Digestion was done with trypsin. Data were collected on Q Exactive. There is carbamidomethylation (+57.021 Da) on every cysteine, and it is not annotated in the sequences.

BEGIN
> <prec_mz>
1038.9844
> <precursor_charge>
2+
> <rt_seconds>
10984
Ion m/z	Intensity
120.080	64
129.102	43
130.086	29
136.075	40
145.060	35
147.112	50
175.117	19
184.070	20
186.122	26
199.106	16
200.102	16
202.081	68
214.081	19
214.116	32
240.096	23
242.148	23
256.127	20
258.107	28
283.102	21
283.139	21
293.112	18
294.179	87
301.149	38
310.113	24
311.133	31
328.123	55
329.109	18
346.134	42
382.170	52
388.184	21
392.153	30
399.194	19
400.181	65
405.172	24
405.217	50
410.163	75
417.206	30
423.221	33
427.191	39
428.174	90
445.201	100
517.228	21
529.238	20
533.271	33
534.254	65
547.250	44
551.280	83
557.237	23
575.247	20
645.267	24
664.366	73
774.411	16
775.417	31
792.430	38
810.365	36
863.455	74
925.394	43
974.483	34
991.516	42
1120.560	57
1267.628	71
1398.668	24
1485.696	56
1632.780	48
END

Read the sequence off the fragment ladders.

Precursor neutral mass is 2075.954 Da (m/z 1038.9844, charge state 2+).

The y series is read from the C-terminus and starts from water plus a proton (19.018):
y1 147.112: +128.094 = K
y2 294.179: +147.067 = F
y3 423.221: +129.042 = E
y4 551.280: +128.059 = Q
y5 664.366: +113.086 = L/I
y6 792.430: +128.064 = Q
y7 863.455: +71.025 = A
y8 991.516: +128.061 = Q
y9 1120.560: +129.044 = E
y10 1267.628: +147.068 = F
y11 1398.668: +131.040 = M
y12 1485.696: +87.028 = S
y13 1632.780: +147.084 = F
Gap between the last y ion and the whole peptide (MH+): 444.18 = a gap, not read here

b ladder, starting at 1.007 for a proton, read from the N-terminus:
b2 145.060: +144.053 = a gap (could be G + S, in either order)
b4 346.134: +201.074 = a gap (could be N + S, in either order)
b5 445.201: +99.067 = V

That gives (144.053 Da)(201.074 Da)VFSMFEQAQLQEFK; these steps do not settle the rest. Leu and Ile weigh the same, so both are written L.

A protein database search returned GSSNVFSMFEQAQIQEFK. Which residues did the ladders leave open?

The gap of 144.053 is GS, calculated 144.053.
The gap of 201.074 is SN, calculated 201.075.
The peptide's calculated mass is 2075.962 Da.

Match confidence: 0.99
Ion assignments: imm(F) = 120.080, y1-18 = 129.102, y1-17 = 130.086, b2 = 145.060, y1 = 147.112, SN-18 internal = 184.070, NV-28 internal = 186.122, QA internal = 200.102, SN internal = 202.081, b3-18 = 214.081, NV internal = 214.116, EQ-18 internal = 240.096, QI internal = 242.148, EQ internal = 258.107, SNV-18 internal = 283.139, y2 = 294.179, SNV internal = 301.149, b4-18 = 328.123, b4-17 = 329.109, b4 = 346.134, SSNV internal = 388.184, FEQ internal = 405.172, y3-18 = 405.217, a5 = 417.206, y3 = 423.221, b5-18 = 427.191, b5-17 = 428.174, b5 = 445.201, y4-18 = 533.271, y4-17 = 534.254, y4 = 551.280, b6-17 = 575.247, y5 = 664.366, y6-18 = 774.411, y6 = 792.430, y7 = 863.455, y8-17 = 974.483, y8 = 991.516, y9 = 1120.560, y10 = 1267.628, y11 = 1398.668, y12 = 1485.696, y13 = 1632.780